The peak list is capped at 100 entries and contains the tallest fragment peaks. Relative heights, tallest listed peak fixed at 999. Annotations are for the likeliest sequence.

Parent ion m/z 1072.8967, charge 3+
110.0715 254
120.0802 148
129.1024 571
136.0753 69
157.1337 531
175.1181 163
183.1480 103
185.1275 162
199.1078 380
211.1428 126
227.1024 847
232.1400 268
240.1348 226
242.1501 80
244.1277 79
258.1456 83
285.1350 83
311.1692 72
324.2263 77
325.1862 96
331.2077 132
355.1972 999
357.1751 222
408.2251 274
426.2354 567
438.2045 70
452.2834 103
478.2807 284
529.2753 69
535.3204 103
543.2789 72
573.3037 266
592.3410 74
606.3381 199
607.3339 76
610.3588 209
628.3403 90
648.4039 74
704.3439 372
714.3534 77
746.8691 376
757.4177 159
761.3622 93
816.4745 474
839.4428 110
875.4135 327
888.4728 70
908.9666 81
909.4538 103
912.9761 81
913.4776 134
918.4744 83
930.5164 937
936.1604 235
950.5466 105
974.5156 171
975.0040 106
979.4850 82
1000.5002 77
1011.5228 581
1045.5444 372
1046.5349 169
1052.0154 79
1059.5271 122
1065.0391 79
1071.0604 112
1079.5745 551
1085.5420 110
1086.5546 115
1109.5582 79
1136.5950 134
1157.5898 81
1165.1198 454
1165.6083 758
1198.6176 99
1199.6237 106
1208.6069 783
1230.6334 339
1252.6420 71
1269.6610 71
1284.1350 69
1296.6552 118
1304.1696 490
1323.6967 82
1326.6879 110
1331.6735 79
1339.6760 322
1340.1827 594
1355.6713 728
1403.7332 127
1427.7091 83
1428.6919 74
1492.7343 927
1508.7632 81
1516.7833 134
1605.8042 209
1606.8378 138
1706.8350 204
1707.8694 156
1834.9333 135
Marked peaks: y1+ +R (175.1181), y2+ +G (232.1400), y3+ +V (331.2077), y4+ +F (478.2807), y5+ +Q (606.3381), y7+ +PI (816.4745), y8+ +N (930.5164), y9+ +D (1045.5444), y10+ +Y (1208.6069), y11+ +F (1355.6713), y12+ +H (1492.7343), y12++ (746.8691), y13+ +I (1605.8042), y14+ +T (1706.8350), y15+ +Q (1834.9333), y16++ +L (974.5156), y18++ +PL (1079.5745), y19++ +N (1136.5950), y20++ +G (1165.1198), y21++ +M (1230.6334), y22++ +F (1304.1696), y23++ +A (1339.6760), y24++ +K (1403.7332), y26++ +PE (1516.7833), y26+++ (1011.5228), b2+ +AI (185.1275), b6+ (610.3588), b7+ +F (757.4177), b8+ +M (888.4728), b10+ +GN (1059.5271), b12+ +PL (1269.6610), b19++ (1086.5546), y8-NH3+ (913.4776), y15-H2O++ (908.9666), y15-NH3++ (909.4538), y18-NH3++ (1071.0604), b6-H2O+ (592.3410), b12-NH3+ (1252.6420), a2+ (157.1337), internal IP-CO (183.1480), internal PE-CO (199.1078), internal IP (211.1428), internal PE (227.1024), internal EK-H2O (240.1348), internal LQ (242.1501), internal EK (258.1456), internal HF (285.1350), internal PLL (324.2263), internal NPL (325.1862), internal PEK (355.1972), internal PEKA (426.2354), internal PLLQ (452.2834), internal PEKAF (573.3037), internal PEKAFM (704.3439), H immonium (110.0715), F immonium (120.0802), Y immonium (136.0753), y23++ 13C (1340.1827)
Interpretation: AIPEKAFMGNPLLQTIHFYDNPIQFVGR
Confidence: 99%
Mods: none | Formula: C150H226N38O39S | Calculated mass: 3215.6590 Da | Mass error: +2.9 ppm | Observed mass: 3215.668 Da

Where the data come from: Conditions of this sample: run type: standard. Fragmentation by HCD. The sample consists of synthetic peptides.